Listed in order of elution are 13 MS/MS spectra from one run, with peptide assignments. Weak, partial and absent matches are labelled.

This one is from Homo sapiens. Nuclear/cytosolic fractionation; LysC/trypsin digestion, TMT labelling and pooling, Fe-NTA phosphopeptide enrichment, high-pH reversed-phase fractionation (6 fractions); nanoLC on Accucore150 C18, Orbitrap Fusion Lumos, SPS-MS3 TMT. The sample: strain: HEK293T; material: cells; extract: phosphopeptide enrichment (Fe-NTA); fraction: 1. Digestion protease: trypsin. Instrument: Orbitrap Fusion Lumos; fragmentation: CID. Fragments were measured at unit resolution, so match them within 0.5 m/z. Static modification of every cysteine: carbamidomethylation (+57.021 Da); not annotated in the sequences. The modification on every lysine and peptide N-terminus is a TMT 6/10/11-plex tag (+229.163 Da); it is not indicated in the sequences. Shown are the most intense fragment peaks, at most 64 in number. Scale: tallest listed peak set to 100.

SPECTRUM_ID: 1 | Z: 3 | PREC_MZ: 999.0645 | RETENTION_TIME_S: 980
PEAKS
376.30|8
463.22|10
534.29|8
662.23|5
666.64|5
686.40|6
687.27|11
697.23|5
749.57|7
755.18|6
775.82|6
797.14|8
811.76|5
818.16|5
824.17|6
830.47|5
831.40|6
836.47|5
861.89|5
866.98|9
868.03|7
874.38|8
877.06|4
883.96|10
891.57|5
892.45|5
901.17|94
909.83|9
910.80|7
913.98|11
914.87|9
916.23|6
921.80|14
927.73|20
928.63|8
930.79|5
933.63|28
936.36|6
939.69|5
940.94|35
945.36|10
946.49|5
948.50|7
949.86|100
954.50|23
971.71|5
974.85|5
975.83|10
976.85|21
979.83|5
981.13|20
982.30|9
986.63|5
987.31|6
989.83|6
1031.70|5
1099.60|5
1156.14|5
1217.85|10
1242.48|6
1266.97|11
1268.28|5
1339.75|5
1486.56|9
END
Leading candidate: SQNS(+79.97)QESTADES(+79.97)EDDM(+15.99)SSQASK
Reliability: 0.20
Other possibilities: SQNSQES(+79.97)TADES(+79.97)EDDM(+15.99)SSQASK (confidence 0.20); SQNSQEST(+79.97)ADES(+79.97)EDDM(+15.99)SSQASK (confidence 0.10); S(+79.97)QNSQESTADES(+79.97)EDDM(+15.99)SSQASK (confidence 0.05)
Positional isomers that this scan does not fully resolve.
Matched peaks, taking the likeliest candidate:
y1: 376.30
y2: 463.22
y3: 534.29
y4: 662.23
y5: 749.57
y11 2+: 755.18
y6: 836.47
y15-H2O 2+: 954.50
b20-H3PO4 2+: 1217.85
b9: 1242.48
b20 2+ or y20-H2O 2+: 1266.97
b11: 1486.56

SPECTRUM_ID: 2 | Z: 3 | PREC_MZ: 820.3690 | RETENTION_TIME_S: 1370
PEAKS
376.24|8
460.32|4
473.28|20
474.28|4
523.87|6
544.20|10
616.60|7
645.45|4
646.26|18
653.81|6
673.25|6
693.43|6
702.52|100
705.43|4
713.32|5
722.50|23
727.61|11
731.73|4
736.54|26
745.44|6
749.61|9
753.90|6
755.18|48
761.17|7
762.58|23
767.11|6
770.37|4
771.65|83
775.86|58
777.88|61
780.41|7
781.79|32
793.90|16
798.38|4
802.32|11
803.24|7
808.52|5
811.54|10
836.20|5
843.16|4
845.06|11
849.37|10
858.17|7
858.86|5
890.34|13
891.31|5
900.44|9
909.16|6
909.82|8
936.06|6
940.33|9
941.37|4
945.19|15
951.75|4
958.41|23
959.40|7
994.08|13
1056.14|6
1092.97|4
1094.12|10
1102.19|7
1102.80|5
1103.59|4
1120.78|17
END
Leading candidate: TEADEDRGQGDSS(+79.97)EEAPK
Reliability: 0.75
Other possibilities: TEADEDRGQGDS(+79.97)SEEAPK (confidence 0.20)
Positional isomers that this scan does not fully resolve.
Matched peaks, taking the likeliest candidate:
y1: 376.24
b2: 460.32
y2: 473.28
y2 iso1: 474.28
y3: 544.20
b4: 646.26
b11 2+: 702.52
y12-H3PO4 2+: 736.54
b13-H3PO4 2+: 780.41
y13-H3PO4 2+: 793.90
y5: 802.32
y5 iso1: 803.24
b14-H3PO4 2+: 845.06
b6: 890.34
b6 iso1: 891.31
b16-H3PO4 2+: 945.19
y7-H3PO4 or b15 2+: 958.41
b16 2+: 994.08

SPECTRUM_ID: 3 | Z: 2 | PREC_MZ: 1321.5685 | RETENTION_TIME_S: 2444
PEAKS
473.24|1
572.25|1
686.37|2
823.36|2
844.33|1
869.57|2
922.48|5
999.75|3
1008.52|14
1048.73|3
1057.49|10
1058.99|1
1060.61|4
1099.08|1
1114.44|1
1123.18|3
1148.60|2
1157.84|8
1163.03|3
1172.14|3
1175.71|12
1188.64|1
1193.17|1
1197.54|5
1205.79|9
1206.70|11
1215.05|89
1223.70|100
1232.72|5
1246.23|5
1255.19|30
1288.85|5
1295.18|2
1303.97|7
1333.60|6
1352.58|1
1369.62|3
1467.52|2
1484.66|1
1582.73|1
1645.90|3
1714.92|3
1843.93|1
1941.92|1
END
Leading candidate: NEVNGTSEDIKS(+79.97)EGDTQS(+79.97)N
Reliability: 0.75
Other possibilities: NEVNGTSEDIKS(+79.97)EGDT(+79.97)QSN (confidence 0.25)
Positional isomers that this scan does not fully resolve.
Matched peaks, taking the likeliest candidate:
b4: 686.37
b13-H3PO4 2+: 922.48
b15-H3PO4 2+: 1008.52
b15-H2O 2+: 1048.73
b15 2+: 1057.49
b8: 1060.61
b17-H3PO4 2+: 1123.18
b9-H2O: 1157.84
b17 2+: 1172.14
b9: 1175.71
b18-H3PO4 2+: 1206.70
b10: 1288.85
y10-H3PO4: 1369.62
y11-H3PO4: 1484.66
b11: 1645.90
b12-H3PO4: 1714.92
b13-H3PO4: 1843.93

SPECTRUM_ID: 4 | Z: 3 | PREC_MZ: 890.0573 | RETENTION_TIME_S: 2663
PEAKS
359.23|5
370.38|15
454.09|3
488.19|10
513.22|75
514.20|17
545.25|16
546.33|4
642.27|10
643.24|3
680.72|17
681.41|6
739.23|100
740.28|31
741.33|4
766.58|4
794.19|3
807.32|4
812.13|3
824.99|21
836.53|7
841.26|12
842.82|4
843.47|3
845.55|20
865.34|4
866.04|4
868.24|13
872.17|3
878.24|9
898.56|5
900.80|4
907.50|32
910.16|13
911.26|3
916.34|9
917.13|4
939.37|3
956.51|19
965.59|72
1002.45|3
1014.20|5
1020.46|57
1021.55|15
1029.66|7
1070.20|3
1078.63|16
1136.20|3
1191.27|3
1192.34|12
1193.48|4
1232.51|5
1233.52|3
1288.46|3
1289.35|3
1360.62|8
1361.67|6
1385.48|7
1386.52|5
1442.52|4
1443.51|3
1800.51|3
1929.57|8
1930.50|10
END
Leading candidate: EEGPPPPSPDGASS(+79.97)DAEPEPPSGR
Reliability: 0.55
Other possibilities: EEGPPPPSPDGAS(+79.97)SDAEPEPPSGR (confidence 0.45)
Positional isomers that this scan does not fully resolve.
Matched peaks, taking the likeliest candidate:
b1: 359.23
y7 2+ or b5 2+: 370.38
b2: 488.19
y5: 513.22
y5 iso1: 514.20
b3: 545.25
b3 iso1: 546.33
y6 or b4: 642.27
b12 2+: 680.72
y7 or b5: 739.23
y16 2+: 824.99
b15 2+: 865.34
y17 2+ or y8: 868.24
b16 2+: 900.80
b17-H3PO4 2+ or y19-H3PO4 2+: 916.34
y9: 939.37
b17-H2O 2+ or y19-H2O 2+: 956.51
b17 2+ or y19 2+: 965.59
b8-H2O: 1002.45
b8: 1020.46
b8 iso1: 1021.55
b19-H3PO4 2+: 1029.66
b19 2+: 1078.63
b10: 1232.51
b10 iso1: 1233.52
b12: 1360.62
b12 iso1: 1361.67
y19 or b17: 1929.57

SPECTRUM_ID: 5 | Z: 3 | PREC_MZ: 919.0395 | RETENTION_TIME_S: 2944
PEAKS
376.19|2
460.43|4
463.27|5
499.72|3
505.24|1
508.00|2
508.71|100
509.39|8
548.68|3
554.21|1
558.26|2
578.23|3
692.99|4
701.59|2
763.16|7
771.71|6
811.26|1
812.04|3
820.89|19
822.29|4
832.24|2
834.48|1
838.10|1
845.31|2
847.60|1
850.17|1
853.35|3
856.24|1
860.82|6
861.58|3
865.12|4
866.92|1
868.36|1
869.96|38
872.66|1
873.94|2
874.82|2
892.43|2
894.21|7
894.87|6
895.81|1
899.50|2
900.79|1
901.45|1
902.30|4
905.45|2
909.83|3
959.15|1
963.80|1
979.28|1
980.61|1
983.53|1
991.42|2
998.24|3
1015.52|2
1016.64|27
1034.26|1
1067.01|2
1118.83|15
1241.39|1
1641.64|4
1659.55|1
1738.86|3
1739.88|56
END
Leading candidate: GSS(+79.97)EQAES(+79.97)DNMDVPPEDDSK
Reliability: 0.45
Other possibilities: GS(+79.97)SEQAES(+79.97)DNMDVPPEDDSK (confidence 0.45)
Positional isomers that this scan does not fully resolve.
Matched peaks, taking the likeliest candidate:
y1: 376.19
y6 2+: 460.43
y2: 463.27
y7 2+: 508.71
y8 2+: 558.26
y3: 578.23
b11 2+: 763.16
b12-H3PO4 2+: 771.71
b12 2+: 820.89
y5: 822.29
b14-H3PO4 2+ or b13 2+: 869.96
y14-H3PO4 2+: 894.87
y6-NH3: 902.30
b14-H2O 2+: 909.83
b7: 998.24
y7: 1016.64
b13-H3PO4: 1641.64

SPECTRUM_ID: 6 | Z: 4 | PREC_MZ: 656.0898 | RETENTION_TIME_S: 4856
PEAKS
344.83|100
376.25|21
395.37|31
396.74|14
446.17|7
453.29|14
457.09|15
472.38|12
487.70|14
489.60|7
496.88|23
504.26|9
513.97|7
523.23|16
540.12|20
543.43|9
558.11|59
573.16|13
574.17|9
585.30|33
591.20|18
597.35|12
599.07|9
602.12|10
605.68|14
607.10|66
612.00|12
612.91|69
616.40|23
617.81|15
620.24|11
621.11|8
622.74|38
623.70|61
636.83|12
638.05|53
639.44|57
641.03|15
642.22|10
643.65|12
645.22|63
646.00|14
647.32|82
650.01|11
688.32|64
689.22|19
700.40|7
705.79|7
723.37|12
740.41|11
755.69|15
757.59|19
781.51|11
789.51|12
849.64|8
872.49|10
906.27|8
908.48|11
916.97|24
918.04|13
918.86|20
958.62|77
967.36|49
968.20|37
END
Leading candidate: SPHQLLSPSSFS(+79.97)PSATPSQK
Reliability: 0.50
Other possibilities: SPHQLLS(+79.97)PSSFSPSATPSQK (confidence 0.30); SPHQLLSPSS(+79.97)FSPSATPSQK (confidence 0.10); SPHQLLSPS(+79.97)SFSPSATPSQK (confidence 0.05)
Positional isomers that this scan does not fully resolve.
Matched peaks, taking the likeliest candidate:
y4 2+: 344.83
y1: 376.25
y5 2+: 395.37
b5 2+: 396.74
b6 2+: 453.29
b7 2+: 496.88
y2: 504.26
y3: 591.20
y4: 688.32
y4 iso1: 689.22
b11 2+: 705.79
y11 2+: 723.37
b12-H3PO4 2+: 740.41
y5 or b12 2+: 789.51
y15-H2O 2+: 906.27
b15 2+: 916.97
b16 2+: 967.36

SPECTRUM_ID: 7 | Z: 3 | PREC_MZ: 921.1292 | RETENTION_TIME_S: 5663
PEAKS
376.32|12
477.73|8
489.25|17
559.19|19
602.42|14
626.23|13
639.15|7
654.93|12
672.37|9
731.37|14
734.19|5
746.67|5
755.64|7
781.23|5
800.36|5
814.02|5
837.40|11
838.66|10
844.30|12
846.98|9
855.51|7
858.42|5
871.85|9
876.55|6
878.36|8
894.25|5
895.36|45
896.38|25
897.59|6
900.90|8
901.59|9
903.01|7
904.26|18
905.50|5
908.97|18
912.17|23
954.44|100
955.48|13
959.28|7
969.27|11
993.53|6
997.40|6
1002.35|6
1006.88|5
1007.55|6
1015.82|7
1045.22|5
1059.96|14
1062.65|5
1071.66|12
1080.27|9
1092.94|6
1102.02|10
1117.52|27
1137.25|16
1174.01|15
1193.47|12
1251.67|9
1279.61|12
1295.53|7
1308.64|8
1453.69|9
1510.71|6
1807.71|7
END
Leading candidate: MTSS(+79.97)PVGPGTASAGPSLPGGALPTSVR
Reliability: 0.70
Other possibilities: MTS(+79.97)SPVGPGTASAGPSLPGGALPTSVR (confidence 0.15); MT(+79.97)SSPVGPGTASAGPSLPGGALPTSVR (confidence 0.05)
Positional isomers that this scan does not fully resolve.
Matched peaks, taking the likeliest candidate:
y10 2+: 477.73
y5: 559.19
y13 2+: 626.23
y14 2+: 654.93
y6: 672.37
y16 2+: 734.19
b14-H2O 2+: 746.67
y8: 800.36
b17-H3PO4 2+: 855.51
b6-H2O: 894.25
b17-H2O 2+: 895.36
b17 2+ or b18-H3PO4 2+: 904.26
b6: 912.17
y10: 954.44
y10 iso1: 955.48
b7: 969.27
b22-H2O 2+: 1092.94
b22 2+ or b23-H3PO4 2+: 1102.02
y13: 1251.67
b11: 1295.53
y14: 1308.64
b13: 1453.69
b14: 1510.71
b17: 1807.71

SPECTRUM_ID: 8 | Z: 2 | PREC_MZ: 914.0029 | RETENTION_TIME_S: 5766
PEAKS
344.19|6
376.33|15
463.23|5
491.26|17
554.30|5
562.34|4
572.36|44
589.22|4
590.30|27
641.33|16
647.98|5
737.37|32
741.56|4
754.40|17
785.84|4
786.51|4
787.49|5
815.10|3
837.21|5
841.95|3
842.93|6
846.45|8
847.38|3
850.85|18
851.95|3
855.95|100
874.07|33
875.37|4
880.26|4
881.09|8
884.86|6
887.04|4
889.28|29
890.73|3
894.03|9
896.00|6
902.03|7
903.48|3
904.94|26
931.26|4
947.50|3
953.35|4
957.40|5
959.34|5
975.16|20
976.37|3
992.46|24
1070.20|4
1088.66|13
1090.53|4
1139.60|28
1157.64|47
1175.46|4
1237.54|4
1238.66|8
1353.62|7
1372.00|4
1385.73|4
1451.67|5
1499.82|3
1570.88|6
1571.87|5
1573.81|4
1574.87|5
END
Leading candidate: NFVFHTLS(+79.97)PVK
Reliability: 0.99
Matched peaks:
b1: 344.19
y1: 376.33
a2: 463.23
b2: 491.26
y3-H2O: 554.30
a3: 562.34
y3: 572.36
b3: 590.30
y4-H3PO4: 641.33
b4: 737.37
y5-H3PO4: 754.40
a5: 846.45
prec-H2O 2+: 904.94
a6: 947.50
y6: 953.35
b6-H2O: 957.40
y7-H3PO4: 992.46
b7: 1088.66
y7: 1090.53
y8-H3PO4: 1139.60
b8-H3PO4: 1157.64
b10-H3PO4: 1353.62
y10-H3PO4: 1385.73
b10: 1451.67

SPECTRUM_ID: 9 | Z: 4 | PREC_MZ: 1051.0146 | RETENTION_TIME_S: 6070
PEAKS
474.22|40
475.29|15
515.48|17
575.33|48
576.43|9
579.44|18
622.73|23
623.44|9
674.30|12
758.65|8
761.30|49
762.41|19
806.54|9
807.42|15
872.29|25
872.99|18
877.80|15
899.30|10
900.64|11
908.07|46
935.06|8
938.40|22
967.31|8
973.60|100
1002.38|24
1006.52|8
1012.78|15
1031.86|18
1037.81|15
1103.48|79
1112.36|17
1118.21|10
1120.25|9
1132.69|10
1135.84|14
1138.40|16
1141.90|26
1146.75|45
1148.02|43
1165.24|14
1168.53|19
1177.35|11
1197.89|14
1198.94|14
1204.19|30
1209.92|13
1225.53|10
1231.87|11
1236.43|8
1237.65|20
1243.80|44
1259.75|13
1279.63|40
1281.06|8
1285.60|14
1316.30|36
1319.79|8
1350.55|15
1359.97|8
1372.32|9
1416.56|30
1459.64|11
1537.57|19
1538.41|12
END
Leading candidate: RDISAQEGASPASLMAMGTTSPQLSLSSS(+79.97)PTASVTPTTR
Reliability: 0.35
Other possibilities: RDISAQEGASPASLMAMGTTSPQLSLSSSPT(+79.97)ASVTPTTR (confidence 0.15); RDISAQEGASPASLMAMGTTSPQLSLS(+79.97)SSPTASVTPTTR (confidence 0.10); RDISAQEGASPASLMAMGTTSPQLS(+79.97)LSSSPTASVTPTTR (confidence 0.10)
Positional isomers that this scan does not fully resolve.
Matched peaks, taking the likeliest candidate:
y4: 474.22
y4 iso1: 475.29
b7 2+: 515.48
y5: 575.33
y5 iso1: 576.43
b9 2+: 579.44
b10 2+: 622.73
y6: 674.30
y7: 761.30
y7 iso1: 762.41
b6: 900.64
b16 2+: 908.07
b17 2+: 973.60
b20 2+: 1103.48
b21 2+: 1146.75
b27 2+: 1459.64
b29-H3PO4 2+ or y32-H3PO4 2+: 1537.57

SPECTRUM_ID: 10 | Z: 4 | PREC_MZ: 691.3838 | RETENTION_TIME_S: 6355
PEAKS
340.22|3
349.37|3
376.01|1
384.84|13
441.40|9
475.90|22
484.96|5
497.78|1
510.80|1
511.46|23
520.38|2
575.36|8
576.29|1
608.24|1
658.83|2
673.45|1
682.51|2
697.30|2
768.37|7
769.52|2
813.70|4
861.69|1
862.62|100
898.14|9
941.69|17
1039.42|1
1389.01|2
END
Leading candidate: TPPTAALSAPPPLISTLGGRPVS(+79.97)PR
Reliability: 0.90
Matched peaks:
b5 2+: 349.37
b6 2+: 384.84
b7 2+: 441.40
b8 2+: 484.96
y10-H3PO4 2+: 511.46
y16 3+: 575.36
b5: 697.30
b6: 768.37
b6 iso1: 769.52
y16 2+: 862.62
y17 2+: 898.14
y18 2+: 941.69

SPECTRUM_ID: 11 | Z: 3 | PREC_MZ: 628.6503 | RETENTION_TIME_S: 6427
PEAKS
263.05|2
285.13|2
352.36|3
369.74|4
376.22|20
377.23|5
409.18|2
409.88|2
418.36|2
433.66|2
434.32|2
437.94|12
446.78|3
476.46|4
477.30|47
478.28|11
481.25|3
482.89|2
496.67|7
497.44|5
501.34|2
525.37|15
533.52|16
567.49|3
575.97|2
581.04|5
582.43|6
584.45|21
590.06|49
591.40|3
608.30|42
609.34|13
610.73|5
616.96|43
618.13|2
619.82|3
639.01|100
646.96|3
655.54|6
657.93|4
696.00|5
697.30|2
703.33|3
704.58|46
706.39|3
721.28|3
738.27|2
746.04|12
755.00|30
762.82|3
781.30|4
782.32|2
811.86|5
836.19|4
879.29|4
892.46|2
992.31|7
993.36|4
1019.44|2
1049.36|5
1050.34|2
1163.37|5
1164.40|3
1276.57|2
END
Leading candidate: GDFS(+79.97)YIGNLMTK
Reliability: 0.99
Matched peaks:
y1: 376.22
y1 iso1: 377.23
y6-H2O 2+: 437.94
y6 2+: 446.78
y2: 477.30
y2 iso1: 478.28
b6 2+: 496.67
b7 2+: 525.37
b8-H3PO4 2+: 533.52
y8 2+: 584.45
b9-H3PO4 2+: 590.06
y3: 608.30
y3 iso1: 609.34
b9 2+: 639.01
y4-H2O: 703.33
b10 2+: 704.58
b11-H2O 2+: 746.04
b11 2+: 755.00
b5-H3PO4: 781.30
b5-H3PO4 iso1: 782.32
b5: 879.29
y6: 892.46
b6: 992.31
b6 iso1: 993.36
b7: 1049.36
b7 iso1: 1050.34
b8: 1163.37
b8 iso1: 1164.40
b9: 1276.57

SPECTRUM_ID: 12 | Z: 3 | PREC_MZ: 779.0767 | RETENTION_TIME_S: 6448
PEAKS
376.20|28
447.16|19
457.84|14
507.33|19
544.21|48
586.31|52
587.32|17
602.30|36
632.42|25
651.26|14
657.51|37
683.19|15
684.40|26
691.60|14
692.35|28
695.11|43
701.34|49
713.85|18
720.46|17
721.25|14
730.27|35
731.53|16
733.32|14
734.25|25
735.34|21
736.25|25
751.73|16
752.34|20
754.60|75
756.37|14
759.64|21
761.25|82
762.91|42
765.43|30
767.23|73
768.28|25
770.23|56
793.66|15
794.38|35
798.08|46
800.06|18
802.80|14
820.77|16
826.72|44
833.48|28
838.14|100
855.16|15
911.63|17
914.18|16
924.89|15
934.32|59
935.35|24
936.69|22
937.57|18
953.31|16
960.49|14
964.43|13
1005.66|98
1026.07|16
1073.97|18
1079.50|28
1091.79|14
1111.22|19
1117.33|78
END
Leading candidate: SANAFLTPSYTWT(+79.97)PLK
Reliability: 0.85
Matched peaks:
y1: 376.20
b8-H2O 2+: 507.33
y3: 586.31
y3 iso1: 587.32
b10-H2O 2+: 632.42
y9 2+: 701.34
b5: 720.46
y10 2+: 751.73
y4: 767.23
y4 iso1: 768.28
b6: 833.48
b7: 934.32
b7 iso1: 935.35
y5: 953.31

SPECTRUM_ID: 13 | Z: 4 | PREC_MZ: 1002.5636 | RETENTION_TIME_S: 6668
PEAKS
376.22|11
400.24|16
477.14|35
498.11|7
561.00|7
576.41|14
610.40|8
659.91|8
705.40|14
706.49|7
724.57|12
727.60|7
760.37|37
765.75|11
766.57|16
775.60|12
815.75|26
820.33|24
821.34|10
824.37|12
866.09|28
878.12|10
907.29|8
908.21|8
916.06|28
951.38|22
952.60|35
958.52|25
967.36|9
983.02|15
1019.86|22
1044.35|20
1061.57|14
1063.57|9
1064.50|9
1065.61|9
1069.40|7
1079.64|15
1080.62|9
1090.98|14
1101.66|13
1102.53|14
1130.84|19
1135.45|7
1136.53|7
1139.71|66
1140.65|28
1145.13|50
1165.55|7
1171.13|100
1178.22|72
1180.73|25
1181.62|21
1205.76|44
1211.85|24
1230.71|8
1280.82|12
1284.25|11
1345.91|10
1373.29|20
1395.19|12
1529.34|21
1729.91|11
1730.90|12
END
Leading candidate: TS(+79.97)PKPAVVETVTTAKPQQIQALMDEVTK
Reliability: 0.90
Other possibilities: T(+79.97)SPKPAVVETVTTAKPQQIQALMDEVTK (confidence 0.10)
Positional isomers that this scan does not fully resolve.
Matched peaks, taking the likeliest candidate:
y1: 376.22
b2-H3PO4: 400.24
y2: 477.14
b2: 498.11
y3: 576.41
b7 2+: 610.40
b8 2+: 659.91
y4: 705.40
y4 iso1: 706.49
b9 2+: 724.57
b15-H3PO4 3+: 727.60
b15 3+: 760.37
b11-H3PO4 2+: 775.60
y5: 820.33
y5 iso1: 821.34
b11 2+: 824.37
b18 3+: 878.12
y6: 951.38
y14 2+: 1044.35
y15 2+: 1079.64
b15-H3PO4 2+: 1090.98
b24 3+: 1101.66
b6-H2O: 1102.53
y8: 1135.45
b15 2+: 1139.71
y26 3+: 1171.13
y17 2+: 1180.73
y19 2+: 1280.82
y21 2+: 1395.19
b22 2+: 1529.34
y13: 1729.91